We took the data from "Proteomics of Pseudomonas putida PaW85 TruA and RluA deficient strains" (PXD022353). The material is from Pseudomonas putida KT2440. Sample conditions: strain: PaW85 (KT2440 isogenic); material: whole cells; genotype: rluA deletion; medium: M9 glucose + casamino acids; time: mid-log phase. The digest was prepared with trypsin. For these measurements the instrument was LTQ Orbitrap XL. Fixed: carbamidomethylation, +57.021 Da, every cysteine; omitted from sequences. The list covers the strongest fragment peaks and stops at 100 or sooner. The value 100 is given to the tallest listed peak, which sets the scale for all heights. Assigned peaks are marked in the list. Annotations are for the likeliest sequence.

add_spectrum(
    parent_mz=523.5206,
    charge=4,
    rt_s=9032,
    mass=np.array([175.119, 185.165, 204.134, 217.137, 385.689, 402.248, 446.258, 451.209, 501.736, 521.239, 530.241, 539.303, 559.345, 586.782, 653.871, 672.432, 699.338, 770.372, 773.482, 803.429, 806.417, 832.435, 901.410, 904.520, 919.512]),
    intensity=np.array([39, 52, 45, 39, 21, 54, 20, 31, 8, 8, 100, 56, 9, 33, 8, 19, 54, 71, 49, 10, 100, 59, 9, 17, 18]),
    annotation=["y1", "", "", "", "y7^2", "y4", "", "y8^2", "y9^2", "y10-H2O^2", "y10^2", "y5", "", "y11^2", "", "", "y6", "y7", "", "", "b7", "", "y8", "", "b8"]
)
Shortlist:
* IQAHLNELLGTMACHGAVR | 0.75
* IQAHINELLGTMACHGAVR | 0.25
The sequence fits with Ile and with Leu.
Observed mass: 2090.053 Da